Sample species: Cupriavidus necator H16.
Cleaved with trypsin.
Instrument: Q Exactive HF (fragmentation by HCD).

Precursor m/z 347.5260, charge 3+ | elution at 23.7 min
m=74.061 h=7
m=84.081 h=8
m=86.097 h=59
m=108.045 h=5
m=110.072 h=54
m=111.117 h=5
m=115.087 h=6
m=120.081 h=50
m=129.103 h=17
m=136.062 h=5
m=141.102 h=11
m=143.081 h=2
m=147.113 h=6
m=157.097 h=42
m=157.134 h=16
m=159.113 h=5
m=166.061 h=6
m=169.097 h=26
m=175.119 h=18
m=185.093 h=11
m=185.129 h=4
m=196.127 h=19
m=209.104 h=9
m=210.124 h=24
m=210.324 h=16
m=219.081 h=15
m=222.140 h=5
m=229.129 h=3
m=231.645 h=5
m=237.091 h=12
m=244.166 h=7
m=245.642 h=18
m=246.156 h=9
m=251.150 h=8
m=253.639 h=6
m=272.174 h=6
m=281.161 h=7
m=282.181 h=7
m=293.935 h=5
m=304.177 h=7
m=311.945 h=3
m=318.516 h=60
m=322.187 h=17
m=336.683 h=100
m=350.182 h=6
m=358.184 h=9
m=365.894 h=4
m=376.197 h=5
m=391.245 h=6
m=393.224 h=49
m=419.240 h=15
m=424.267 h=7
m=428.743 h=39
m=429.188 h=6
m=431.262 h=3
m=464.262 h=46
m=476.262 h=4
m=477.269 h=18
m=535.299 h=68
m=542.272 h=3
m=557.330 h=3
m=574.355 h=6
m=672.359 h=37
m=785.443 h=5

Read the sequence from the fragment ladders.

Precursor m/z 347.5260, charge 3+, neutral mass 1039.556 Da.

y ladder as read from the C-terminus, with water plus a proton (19.018) as the base:
y1 175.119: +156.101 = R
y2 246.156: +71.037 = A
y3 393.224: +147.068 = F
y4 464.262: +71.038 = A
y5 535.299: +71.037 = A
y6 672.359: +137.060 = H
y7 785.443: +113.084 = L/I
MH+ exceeds the last y ion by 255.12, corresponding to a stretch that the mass alone does not identify

From these steps alone: [255.12]LHAAFAR. L is written for L/I.

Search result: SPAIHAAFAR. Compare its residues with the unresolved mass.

SPA accounts for the 255.12 gap (calc. 255.122).
Peptide mass: 1039.556 Da (calculated).

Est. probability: 99%
Matched peaks: Imm-L/I at 86.097, Imm-H at 110.072, int AA-CO at 115.087, Imm-F at 120.081, int PA-CO at 141.102, int AA at 143.081, a2 at 157.097, int AI-CO at 157.134, int PA at 169.097, y1 at 175.119, b2 at 185.093, int AI at 185.129, int HA at 209.104, y2-NH3 at 229.129, y2 at 246.156, int IH at 251.150, b5^2 at 253.639, int PAI at 282.181, y9^3 at 318.516, int AIH at 322.187, y6^2 at 336.683, y3-NH3 at 376.197, y3 at 393.224, int PAIH at 419.240, y8^2 at 428.743, y4 at 464.262, y9^2 at 477.269, y5 at 535.299, y6 at 672.359, y7 at 785.443